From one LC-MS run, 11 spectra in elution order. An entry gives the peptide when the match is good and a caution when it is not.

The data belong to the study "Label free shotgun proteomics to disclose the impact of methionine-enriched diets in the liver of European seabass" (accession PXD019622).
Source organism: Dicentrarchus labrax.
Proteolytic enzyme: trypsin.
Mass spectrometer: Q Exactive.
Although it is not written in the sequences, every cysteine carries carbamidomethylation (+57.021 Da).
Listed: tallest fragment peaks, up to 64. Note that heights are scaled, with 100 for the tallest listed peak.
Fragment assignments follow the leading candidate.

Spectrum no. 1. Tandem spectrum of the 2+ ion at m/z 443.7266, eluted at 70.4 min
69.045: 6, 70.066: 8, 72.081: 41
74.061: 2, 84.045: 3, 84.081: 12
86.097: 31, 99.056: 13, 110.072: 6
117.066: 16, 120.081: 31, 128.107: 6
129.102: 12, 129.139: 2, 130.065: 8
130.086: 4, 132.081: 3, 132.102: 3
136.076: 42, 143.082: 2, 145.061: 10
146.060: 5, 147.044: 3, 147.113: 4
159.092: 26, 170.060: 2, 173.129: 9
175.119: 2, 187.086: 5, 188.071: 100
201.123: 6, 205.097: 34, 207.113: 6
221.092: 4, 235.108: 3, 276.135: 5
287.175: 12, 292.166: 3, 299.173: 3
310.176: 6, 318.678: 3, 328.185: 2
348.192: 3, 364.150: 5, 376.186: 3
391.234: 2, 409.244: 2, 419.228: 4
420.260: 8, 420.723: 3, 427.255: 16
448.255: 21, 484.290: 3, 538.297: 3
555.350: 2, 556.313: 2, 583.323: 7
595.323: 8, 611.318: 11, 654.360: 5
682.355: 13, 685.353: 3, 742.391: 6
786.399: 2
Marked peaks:
y1+ +K 147.113
y3+ +FP 391.234
y5+ +GY 611.318
b2+ +QF 276.135
y1-H2O+ 129.102
y1-NH3+ 130.086
immonium P 70.066
immonium Q-NH3 84.045
immonium K-NH3 84.081
immonium F 120.081
immonium Y 136.076
Proposed sequence: QFGYFPK (confidence 40%) / other (confidence 60%)
Observed mass: 885.439 Da

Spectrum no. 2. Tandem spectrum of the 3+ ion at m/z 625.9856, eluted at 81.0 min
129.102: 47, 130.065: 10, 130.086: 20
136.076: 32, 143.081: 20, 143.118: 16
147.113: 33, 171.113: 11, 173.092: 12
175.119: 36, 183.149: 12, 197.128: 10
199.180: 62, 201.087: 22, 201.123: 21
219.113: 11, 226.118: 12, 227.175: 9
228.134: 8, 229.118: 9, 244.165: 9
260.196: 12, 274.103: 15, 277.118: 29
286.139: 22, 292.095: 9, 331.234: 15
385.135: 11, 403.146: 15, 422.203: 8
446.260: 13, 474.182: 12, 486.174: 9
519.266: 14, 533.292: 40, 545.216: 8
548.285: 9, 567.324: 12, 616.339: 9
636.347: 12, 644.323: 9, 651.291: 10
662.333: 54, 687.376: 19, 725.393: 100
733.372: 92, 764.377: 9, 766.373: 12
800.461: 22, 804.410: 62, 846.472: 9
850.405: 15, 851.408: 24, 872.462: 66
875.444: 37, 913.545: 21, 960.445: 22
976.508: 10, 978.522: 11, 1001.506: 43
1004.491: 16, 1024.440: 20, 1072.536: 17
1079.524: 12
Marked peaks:
y1+ +K 147.113
y2+ +I 260.196
y3+ +A 331.234
y4+ +D 446.260
y5+ +S 533.292
y6+ +E 662.333
y7+ +A 733.372
y8+ +A 804.410
y9+ +A 875.444
y10+ +E 1004.491
b6+ 567.324
b8+ +SA 725.393
b9+ +F 872.462
b10+ +E 1001.506
b11+ +A 1072.536
y1-H2O+ 129.102
y1-NH3+ 130.086
y6-H2O+ 644.323
b5-NH3++ 219.113
b7-H2O+ 636.347
internal AA 143.081
internal GI-CO 143.118
internal GI 171.113
internal EA-CO 173.092
internal EA 201.087
internal IS 201.123
internal SDA 274.103
internal FE 277.118
internal AESD 403.146
Proposed sequence: KGPNGISAFEAAAESDAIK (confidence 99%)
Explained intensity: 62%
Observed mass: 1874.935 Da

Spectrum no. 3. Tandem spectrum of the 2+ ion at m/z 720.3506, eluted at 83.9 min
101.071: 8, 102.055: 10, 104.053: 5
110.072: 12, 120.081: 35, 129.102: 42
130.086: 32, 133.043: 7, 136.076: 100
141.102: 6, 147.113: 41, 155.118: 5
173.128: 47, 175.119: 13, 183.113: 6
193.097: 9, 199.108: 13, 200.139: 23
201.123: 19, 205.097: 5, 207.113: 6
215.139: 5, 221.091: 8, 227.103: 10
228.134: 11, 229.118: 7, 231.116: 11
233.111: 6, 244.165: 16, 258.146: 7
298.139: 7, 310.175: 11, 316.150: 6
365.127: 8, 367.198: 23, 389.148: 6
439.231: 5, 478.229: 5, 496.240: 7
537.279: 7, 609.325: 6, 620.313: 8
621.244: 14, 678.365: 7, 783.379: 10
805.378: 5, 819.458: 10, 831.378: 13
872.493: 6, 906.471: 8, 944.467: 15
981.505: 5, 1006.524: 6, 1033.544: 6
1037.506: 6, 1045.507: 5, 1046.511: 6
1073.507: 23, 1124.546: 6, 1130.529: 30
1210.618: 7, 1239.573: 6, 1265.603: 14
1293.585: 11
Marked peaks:
y1+ +K 147.113
y6+ 678.365
y8+ +DL 906.471
y10+ +SM 1124.546
y11+ +D 1239.573
b2+ +SL 201.123
b3+ +D 316.150
b12+ 1293.585
y1-H2O+ 129.102
y1-NH3+ 130.086
y2-H2O+ 258.146
b2-H2O+ 183.113
b3-H2O+ 298.139
a2+ 173.128
immonium E 102.055
immonium M 104.053
Proposed sequence: SLDSMDLTTSIEK (confidence 99%)
Explained intensity: 31%
Observed mass: 1438.687 Da

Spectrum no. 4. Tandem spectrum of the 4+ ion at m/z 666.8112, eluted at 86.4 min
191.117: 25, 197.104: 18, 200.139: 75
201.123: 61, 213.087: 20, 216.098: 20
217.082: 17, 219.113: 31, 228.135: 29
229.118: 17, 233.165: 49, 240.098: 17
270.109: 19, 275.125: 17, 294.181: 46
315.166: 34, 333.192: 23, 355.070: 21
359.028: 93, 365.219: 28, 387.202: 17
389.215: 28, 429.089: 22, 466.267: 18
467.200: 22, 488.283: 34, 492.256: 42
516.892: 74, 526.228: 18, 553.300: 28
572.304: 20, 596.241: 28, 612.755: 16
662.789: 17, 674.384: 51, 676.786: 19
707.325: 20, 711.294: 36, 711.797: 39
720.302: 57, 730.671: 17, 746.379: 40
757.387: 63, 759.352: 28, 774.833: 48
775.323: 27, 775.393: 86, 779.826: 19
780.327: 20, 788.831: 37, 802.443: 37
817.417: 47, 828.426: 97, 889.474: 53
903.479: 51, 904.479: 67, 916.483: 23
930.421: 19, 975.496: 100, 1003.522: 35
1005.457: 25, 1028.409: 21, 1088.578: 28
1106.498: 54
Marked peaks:
y2+ +FK 294.181
y3+ +A 365.219
y4+ +T 466.267
y5+ +S 553.300
y7+ +GF 757.387
y8+ +A 828.426
y9+ +F 975.496
y10+ +L 1088.578
b9++ 612.755
b10++ +Q 676.786
b11++ +S 720.302
b12++ +H 788.831
b12+++ 526.228
b11-H2O++ 711.294
b12-H2O++ 779.826
internal LFAG 389.215
b11-H2O++ isotope 711.797
b12-H2O++ isotope 780.327
Proposed sequence: [Acetyl]-MEQNHRQEEQSHLFAGFSTAFK (confidence 99%)
Explained intensity: 30%
Observed mass: 2663.216 Da

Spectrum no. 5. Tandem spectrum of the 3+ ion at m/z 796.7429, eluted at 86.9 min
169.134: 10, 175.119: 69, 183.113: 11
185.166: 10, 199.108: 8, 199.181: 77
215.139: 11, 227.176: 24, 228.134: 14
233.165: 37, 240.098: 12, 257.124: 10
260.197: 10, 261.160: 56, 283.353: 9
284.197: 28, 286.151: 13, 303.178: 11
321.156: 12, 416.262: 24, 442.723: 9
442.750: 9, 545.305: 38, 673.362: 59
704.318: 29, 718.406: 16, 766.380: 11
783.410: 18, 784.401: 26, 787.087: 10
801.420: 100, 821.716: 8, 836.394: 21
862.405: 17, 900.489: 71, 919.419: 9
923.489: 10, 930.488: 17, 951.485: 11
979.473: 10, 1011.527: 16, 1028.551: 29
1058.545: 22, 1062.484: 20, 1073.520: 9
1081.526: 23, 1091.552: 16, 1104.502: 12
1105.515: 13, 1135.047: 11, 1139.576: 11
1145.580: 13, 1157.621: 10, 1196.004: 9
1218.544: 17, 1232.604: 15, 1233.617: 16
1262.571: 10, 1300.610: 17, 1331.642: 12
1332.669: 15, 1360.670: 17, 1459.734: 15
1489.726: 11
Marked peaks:
y1+ +R 175.119
y2+ +Q 303.178
y3+ +L 416.262
y4+ +E 545.305
y5+ +Q 673.362
y6+ +Q 801.420
y7+ +V 900.489
y8+ +Q 1028.551
y17++ 979.473
y19++ +GF 1081.526
b2+ +LL 227.176
b3+ +G 284.197
b6+ +FMR 718.406
b8+ +PD 930.488
b10+ +GA 1058.545
b11+ +S 1145.580
b12+ +S 1232.604
b13+ +Q 1360.670
y2-NH3+ 286.151
y6-H2O+ 783.410
y6-NH3+ 784.401
y8-NH3+ 1011.527
y9-NH3+ 1139.576
a2+ 199.181
a13+ 1332.669
internal QV 228.134
internal QQ 257.124
b12+ isotope 1233.617
Proposed sequence: LLGFMRPDGASSQQVQQELQR (confidence 99%)
Explained intensity: 61%
Observed mass: 2387.207 Da

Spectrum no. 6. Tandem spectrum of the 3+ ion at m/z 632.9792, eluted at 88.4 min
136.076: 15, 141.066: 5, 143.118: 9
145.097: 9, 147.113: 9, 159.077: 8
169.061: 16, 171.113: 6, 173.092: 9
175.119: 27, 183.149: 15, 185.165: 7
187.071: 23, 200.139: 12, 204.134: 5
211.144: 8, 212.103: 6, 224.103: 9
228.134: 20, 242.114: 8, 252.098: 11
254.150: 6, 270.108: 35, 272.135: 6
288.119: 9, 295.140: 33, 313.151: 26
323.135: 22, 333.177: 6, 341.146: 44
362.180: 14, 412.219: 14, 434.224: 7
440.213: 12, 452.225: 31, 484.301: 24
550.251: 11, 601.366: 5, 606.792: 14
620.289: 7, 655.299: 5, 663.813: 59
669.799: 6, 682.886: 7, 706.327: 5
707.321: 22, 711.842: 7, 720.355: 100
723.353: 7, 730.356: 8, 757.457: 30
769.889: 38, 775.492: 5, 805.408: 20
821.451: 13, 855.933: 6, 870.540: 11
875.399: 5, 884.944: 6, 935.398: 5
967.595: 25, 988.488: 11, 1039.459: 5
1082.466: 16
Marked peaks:
y1+ +R 175.119
y3+ +YN 452.225
y5+ +RD 723.353
y5++ 362.180
y8++ +FND 550.251
y9++ +I 606.792
y10++ +N 663.813
y11++ +L 720.355
y12++ +V 769.889
y13++ +A 805.408
y14++ +T 855.933
b2+ +EG 187.071
b3+ +T 288.119
y2-NH3+ 272.135
y5-NH3+ 706.327
y7-NH3+ 935.398
y8-NH3+ 1082.466
y10-NH3++ 655.299
y11-NH3++ 711.842
b2-H2O+ 169.061
b3-H2O+ 270.108
b4-H2O+ 341.146
b5-H2O+ 440.213
a2+ 159.077
internal AV-CO 143.118
internal TA-CO 145.097
internal AV 171.113
internal TA 173.092
internal LN-CO 200.139
internal LN 228.134
immonium Y 136.076
Proposed sequence: EGTAVLNIFNDRDYNR (confidence 99%)
Explained intensity: 61%
Observed mass: 1895.916 Da

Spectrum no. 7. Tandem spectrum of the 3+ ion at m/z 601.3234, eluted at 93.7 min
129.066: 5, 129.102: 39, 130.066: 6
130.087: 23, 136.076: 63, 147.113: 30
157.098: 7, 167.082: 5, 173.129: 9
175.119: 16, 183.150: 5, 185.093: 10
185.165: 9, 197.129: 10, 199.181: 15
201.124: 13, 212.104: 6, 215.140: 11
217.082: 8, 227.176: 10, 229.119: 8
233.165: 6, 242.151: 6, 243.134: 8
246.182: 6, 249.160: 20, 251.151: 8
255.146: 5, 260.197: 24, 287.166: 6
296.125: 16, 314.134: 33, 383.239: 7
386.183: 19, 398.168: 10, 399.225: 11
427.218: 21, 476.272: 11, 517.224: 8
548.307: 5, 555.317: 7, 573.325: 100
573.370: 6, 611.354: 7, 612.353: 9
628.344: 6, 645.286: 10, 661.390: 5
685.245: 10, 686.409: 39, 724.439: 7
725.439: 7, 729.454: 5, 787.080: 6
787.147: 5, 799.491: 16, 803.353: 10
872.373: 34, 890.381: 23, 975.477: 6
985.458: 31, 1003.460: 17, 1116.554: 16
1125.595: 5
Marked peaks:
y1+ +K 147.113
y2+ +I 260.197
y4+ +SE 476.272
y5+ +P 573.325
y5++ 287.166
y6+ +L 686.409
y7+ +L 799.491
b3+ +TFH 386.183
b4+ +M 517.224
b5+ +Q 645.286
b7+ +TG 803.353
b8+ +S 890.381
b9+ +L 1003.460
b10+ +L 1116.554
y1-H2O+ 129.102
y1-NH3+ 130.087
y5-H2O+ 555.317
b8-H2O+ 872.373
b9-H2O+ 985.458
a9+ 975.477
internal PS-CO 157.098
internal PS-H2O 167.082
internal SL-CO 173.129
internal PS 185.093
internal LL-CO 199.181
internal SL 201.124
internal EI-CO 215.140
internal SE 217.082
internal LL 227.176
internal EI 243.134
internal PSE-H2O 296.125
internal PSE 314.134
internal LPSE 427.218
Proposed sequence: TFHMQTGSLLLPSEIK (confidence 99%)
Explained intensity: 69%
Observed mass: 1800.948 Da

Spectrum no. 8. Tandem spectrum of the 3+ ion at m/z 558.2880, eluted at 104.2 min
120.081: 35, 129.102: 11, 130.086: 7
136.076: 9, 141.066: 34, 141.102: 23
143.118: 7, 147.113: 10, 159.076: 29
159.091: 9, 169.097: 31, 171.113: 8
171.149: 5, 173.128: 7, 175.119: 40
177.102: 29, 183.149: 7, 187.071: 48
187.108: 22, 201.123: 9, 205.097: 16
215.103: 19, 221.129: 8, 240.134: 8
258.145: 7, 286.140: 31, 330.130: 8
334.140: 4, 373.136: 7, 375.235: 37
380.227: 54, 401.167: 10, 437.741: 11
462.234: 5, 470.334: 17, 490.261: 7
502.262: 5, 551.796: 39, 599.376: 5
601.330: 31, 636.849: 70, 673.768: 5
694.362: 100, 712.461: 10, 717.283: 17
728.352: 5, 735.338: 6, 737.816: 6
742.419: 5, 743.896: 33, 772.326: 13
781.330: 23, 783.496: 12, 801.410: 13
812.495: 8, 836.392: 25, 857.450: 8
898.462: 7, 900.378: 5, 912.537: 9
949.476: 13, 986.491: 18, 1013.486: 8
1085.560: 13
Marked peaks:
y1+ +R 175.119
y3+ +TV 375.235
y4+ +D 490.261
y6++ +LR 380.227
y7++ +D 437.741
y8++ +E 502.262
y9++ +V 551.796
y10++ +V 601.330
y11++ +A 636.849
y12++ +D 694.362
y13++ +V 743.896
y14++ +D 801.410
b2+ +AD 187.071
b3+ +V 286.140
b4+ +D 401.167
y6-NH3+ 742.419
y7-NH3+ 857.450
y8-NH3+ 986.491
y9-NH3+ 1085.560
a2+ 159.076
a3+ 258.145
internal AV-CO 143.118
internal AV 171.113
internal TV-CO 173.128
internal DV-CO 187.108
internal TV 201.123
internal DV 215.103
internal DVD 330.130
Proposed sequence: ADVDAVVEDLRDTVR (confidence 99%)
Explained intensity: 61%
Observed mass: 1671.842 Da

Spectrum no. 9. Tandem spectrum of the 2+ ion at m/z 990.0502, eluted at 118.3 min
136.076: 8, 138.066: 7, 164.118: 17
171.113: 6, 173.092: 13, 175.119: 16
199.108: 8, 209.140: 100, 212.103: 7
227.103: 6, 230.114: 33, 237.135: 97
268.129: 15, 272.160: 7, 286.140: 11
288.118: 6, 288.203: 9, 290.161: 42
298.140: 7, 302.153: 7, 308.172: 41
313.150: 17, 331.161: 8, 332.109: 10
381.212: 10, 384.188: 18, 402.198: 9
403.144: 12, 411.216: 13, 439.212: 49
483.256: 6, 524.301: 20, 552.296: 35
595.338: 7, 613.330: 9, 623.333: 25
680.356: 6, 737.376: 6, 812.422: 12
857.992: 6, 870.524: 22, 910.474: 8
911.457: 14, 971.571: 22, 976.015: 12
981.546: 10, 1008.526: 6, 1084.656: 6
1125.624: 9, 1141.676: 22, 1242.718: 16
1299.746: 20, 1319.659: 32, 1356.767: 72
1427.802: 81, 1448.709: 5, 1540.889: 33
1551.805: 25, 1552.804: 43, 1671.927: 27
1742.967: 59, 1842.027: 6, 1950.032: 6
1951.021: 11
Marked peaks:
y13+ 1540.889
y14+ +M 1671.927
y15+ +A 1742.967
y16+ +V 1842.027
b2+ +HV 237.135
b3+ +A 308.172
b4+ +M 439.212
b3-H2O+ 290.161
a2+ 209.140
a4+ 411.216
internal VAM 302.153
immonium Y 136.076
Proposed sequence: HVAMYHKAELEKKPGLK (confidence 90%)
Explained intensity: 37%
Observed mass: 1978.086 Da
Apparently also in the isolation window: TQTAVASEDIPTSLPEAESLLAQHESIK, charge 3, m/z 989.17; its peaks: b2+ 230.114, b3+ 331.161, b4+ 402.198, y5+ 613.330, y7+ 812.422, y10+ 1125.624, y14+ 1551.805

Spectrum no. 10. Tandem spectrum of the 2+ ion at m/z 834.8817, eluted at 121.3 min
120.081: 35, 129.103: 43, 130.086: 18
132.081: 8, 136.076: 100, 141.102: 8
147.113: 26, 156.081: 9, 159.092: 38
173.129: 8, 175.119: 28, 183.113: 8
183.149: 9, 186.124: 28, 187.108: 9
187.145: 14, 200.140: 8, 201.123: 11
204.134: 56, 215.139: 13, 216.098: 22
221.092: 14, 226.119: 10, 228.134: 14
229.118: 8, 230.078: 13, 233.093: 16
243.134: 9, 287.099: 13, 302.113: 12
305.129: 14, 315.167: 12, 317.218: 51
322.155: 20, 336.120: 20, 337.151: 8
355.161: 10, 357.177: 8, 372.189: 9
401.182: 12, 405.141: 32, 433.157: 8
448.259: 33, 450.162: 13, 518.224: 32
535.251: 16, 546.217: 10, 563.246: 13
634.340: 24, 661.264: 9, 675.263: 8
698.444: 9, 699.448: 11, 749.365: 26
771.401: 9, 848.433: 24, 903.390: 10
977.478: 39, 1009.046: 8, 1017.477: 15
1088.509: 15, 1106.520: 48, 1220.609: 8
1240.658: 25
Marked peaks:
y1+ +K 147.113
y2+ +G 204.134
y3+ +I 317.218
y4+ +M 448.259
y5+ +W 634.340
y6+ +D 749.365
y7+ +V 848.433
y8+ +E 977.478
y9+ +E 1106.520
b2+ +YG 221.092
b3+ +D 336.120
b4+ +N 450.162
b5+ +L 563.246
y1-H2O+ 129.103
y1-NH3+ 130.086
y2-H2O+ 186.124
y2-NH3+ 187.108
y9-H2O+ 1088.509
b5-NH3+ 546.217
b6-NH3+ 675.263
a5+ 535.251
internal NL-CO 200.140
internal EV-CO 201.123
internal LE-CO 215.139
internal NL 228.134
internal EV 229.118
internal DN 230.078
internal LE 243.134
internal GDN 287.099
internal DW 302.113
internal NLE 357.177
internal VDW 401.182
internal DWM 433.157
immonium Y 136.076
immonium W 159.092
Proposed sequence: YGDNLEEVDWMIGK (confidence 99%)
Explained intensity: 66%
Observed mass: 1667.749 Da

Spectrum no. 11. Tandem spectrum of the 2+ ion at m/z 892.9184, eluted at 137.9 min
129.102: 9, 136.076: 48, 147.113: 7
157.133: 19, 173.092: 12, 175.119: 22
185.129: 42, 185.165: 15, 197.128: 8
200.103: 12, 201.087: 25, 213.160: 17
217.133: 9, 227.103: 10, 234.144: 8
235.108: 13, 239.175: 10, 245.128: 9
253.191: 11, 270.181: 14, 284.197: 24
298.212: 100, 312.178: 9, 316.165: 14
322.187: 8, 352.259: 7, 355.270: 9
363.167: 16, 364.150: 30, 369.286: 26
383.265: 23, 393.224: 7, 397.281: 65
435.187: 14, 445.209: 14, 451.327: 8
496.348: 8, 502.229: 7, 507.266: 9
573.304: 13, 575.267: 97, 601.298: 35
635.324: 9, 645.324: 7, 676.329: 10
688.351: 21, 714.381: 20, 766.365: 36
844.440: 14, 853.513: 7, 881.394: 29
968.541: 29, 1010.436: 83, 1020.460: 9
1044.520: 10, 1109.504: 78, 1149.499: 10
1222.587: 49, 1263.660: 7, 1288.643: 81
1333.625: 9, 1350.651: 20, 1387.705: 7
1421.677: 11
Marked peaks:
y1+ +R 175.119
y2+ +F 322.187
y3+ +A 393.224
y4+ +N 507.266
y5+ +Q 635.324
y6+ +M 766.365
y7+ +D 881.394
y8+ +E 1010.436
y9+ +V 1109.504
y10+ +L 1222.587
y11+ +Q 1350.651
y12+ +A 1421.677
b2+ +AE 201.087
b3+ +Y 364.150
b4+ +A 435.187
b6+ +QL 676.329
y11-NH3+ 1333.625
a2+ 173.092
internal YAQ 363.167
immonium Y 136.076
Proposed sequence: AEYAQLVEDMQNAFR (confidence 99%)
Explained intensity: 37%
Observed mass: 1783.822 Da